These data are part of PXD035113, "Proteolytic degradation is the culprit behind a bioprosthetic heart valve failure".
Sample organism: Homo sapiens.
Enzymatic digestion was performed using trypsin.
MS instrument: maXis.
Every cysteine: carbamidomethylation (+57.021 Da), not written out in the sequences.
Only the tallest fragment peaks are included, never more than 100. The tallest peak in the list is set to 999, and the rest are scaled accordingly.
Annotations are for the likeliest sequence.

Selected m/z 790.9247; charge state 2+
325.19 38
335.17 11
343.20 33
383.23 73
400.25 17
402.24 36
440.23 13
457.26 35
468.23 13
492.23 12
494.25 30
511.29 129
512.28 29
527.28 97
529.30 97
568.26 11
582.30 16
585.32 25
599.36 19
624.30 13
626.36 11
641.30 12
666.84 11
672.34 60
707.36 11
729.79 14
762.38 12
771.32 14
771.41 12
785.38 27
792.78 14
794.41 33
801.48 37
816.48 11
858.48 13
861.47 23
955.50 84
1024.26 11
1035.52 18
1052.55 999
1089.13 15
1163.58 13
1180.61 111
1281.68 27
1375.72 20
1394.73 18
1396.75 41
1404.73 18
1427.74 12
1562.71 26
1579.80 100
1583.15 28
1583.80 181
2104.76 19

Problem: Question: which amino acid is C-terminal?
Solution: Arginine (R).

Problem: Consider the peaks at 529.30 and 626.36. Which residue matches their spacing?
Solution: The gap comes to 97.06. The residue that fits is proline (P), residue mass 97.05.

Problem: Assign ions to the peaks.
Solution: 457.26: y_4 | 585.32: y_6 | 672.34: y_7 | 771.41: y_8 | 955.50: y_10 | 1052.55: y_11 | 1180.61: y_12 | 1394.73: y_14 | 529.30: b_5 | 626.36: b_6 | 440.23: y_4-NH3 | 1035.52: y_11-NH3 | 1163.58: y_12-NH3 | 383.23: b_4-H2O | 511.29: b_5-H2O | 325.19: int. LTQ-H2O | 343.20: int. LTQ

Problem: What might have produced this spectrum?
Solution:
1) SVLTQPPSVSGAPGQR, 99%

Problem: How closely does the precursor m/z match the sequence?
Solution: The computed m/z is 790.9232; the error is therefore +1.9 ppm.

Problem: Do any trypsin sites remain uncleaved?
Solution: None.